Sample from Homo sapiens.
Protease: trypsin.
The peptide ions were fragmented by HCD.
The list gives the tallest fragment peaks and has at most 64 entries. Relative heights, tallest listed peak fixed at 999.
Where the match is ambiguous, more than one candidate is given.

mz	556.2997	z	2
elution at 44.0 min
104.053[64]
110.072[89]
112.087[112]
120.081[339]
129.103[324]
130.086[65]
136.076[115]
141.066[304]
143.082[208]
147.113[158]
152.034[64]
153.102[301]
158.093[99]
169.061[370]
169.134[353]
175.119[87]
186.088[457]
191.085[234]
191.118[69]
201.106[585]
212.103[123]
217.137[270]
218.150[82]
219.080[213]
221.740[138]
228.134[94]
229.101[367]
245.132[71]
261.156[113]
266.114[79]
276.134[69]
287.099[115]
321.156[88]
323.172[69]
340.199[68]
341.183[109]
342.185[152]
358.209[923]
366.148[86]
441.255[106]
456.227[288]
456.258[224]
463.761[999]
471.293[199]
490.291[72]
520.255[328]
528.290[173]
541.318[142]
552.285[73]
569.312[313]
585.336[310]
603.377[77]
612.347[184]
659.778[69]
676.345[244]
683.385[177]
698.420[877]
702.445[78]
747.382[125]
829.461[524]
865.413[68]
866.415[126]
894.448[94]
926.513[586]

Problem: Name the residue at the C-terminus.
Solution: K, that is, lysine.

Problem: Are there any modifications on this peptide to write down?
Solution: No, nothing to report.

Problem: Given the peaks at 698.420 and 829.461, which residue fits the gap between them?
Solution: Subtraction gives 131.041, which matches the residue mass of methionine (M) (131.040).

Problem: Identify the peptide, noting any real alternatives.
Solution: ANPMLNLPNK, 0.99

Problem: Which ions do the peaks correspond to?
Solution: 104.053 = imm(M), 129.103 = y1-H2O+, 130.086 = y1-NH3+, 147.113 = y1+, 158.093 = a2+, 169.061 = b2-NH3+, 186.088 = b2+, 201.106 = PM-CO internal, 212.103 = NP internal, 217.137 = ML-CO internal, 228.134 = LN internal, 229.101 = PM internal, 245.132 = ML internal, 261.156 = y2+, 266.114 = b3-NH3+, 340.199 = y3-H2O+, 341.183 = y3-NH3+, 342.185 = PML internal, 358.209 = y3+, 456.227 = NPML internal, 463.761 = y8++, 471.293 = y4+, 569.312 = PMLNL internal, 585.336 = y5+, 698.420 = y6+, 829.461 = y7+, 926.513 = y8+